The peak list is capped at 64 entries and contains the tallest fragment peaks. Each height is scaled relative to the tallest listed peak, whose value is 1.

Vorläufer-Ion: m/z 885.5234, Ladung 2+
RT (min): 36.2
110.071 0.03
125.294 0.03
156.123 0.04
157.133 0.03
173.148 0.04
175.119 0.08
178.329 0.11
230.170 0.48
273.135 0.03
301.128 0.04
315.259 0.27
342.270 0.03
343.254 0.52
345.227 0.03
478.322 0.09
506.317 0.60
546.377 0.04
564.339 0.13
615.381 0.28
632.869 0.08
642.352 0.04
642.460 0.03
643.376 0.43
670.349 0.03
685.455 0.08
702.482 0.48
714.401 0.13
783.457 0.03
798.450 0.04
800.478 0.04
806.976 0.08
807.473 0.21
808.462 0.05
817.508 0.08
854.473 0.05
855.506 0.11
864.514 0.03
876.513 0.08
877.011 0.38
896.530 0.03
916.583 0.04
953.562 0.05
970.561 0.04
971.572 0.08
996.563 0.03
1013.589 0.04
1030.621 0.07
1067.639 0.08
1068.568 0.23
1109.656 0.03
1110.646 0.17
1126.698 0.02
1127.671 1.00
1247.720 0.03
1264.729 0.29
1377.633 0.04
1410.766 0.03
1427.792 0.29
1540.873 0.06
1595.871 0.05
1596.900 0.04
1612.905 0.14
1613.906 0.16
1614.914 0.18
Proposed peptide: [TMT6plex]-IYHPNVDK[TMT6plex]LGR (0.99)
Modified residues: a TMT 6/10/11-plex tag on the N-terminus and a TMT 6/10/11-plex tag on K8 | Error: -1.8 ppm | Backbone bonds with an ion: 9 of 10 | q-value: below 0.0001 | Order not shown by the fragments: L9-G10
Fragment assignments:
Imm-H	110.071
y1	175.119
intact tag	230.170
int(YH-CO)	273.135
int(YH)	301.128
a1	315.259
b1	343.254
y3	345.227
a2	478.322
b2	506.317
y8 2+	564.339
a3	615.381
y9 2+	632.869
b3	643.376
y4-NH3	685.455
y4	702.482
y10 2+	714.401
int(PNVDK[TMT6plex])	783.457
y5-NH3	800.478
y5	817.508
b5	854.473
precursor-H2O 2+	876.513
precursor-NH3 2+	877.011
y6	916.583
y7-NH3	1013.589
y7	1030.621
b7	1068.568
y8-H2O	1109.656
y8-NH3	1110.646
y8	1127.671
y9	1264.729
y10-NH3	1410.766
y10	1427.792

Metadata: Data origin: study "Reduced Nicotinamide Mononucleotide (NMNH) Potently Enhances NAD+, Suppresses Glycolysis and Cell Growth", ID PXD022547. The biological source of the sample is Homo sapiens. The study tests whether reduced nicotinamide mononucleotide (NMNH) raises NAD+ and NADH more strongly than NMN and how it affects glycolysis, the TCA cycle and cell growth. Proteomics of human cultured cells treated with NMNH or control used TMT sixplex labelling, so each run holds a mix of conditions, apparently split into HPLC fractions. Recorded for this sample: material: cultured cells. Digested with trypsin. Mass spectrometer Orbitrap Fusion Lumos, fragmentation HCD.